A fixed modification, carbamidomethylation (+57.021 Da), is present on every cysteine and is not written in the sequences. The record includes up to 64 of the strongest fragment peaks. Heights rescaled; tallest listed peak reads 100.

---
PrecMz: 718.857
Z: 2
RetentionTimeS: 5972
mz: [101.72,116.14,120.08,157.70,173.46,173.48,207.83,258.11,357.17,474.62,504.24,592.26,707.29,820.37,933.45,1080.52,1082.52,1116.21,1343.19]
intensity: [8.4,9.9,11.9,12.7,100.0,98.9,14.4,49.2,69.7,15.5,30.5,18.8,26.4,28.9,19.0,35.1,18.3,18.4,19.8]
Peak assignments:
120.08  immonium F
258.11  b2
357.17  b3
504.24  b4
592.26  y6
707.29  y7
820.37  y8
933.45  y9
1080.52  y10
First choice: [Carbamyl]-DVVFLLDGSDGTR
Estimated confidence: 85%
Competing matches: none of these - 15%
Theoretical neutral mass: 1435.6943 Da
Matched intensity: 48%
Backbone bonds with an ion: 6 of 12
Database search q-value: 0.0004
Measured neutral mass: 1435.699 Da
Residues whose order the peaks leave open: D1-V2, G8-R13

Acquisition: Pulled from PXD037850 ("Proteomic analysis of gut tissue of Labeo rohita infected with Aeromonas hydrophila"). Sample from Labeo rohita. The sample: material: intestine tissue; treatment: vehicle (PBS injection); time: 48 hours post infection. Protease: trypsin. Mass spectrometer Orbitrap Fusion, fragmentation HCD.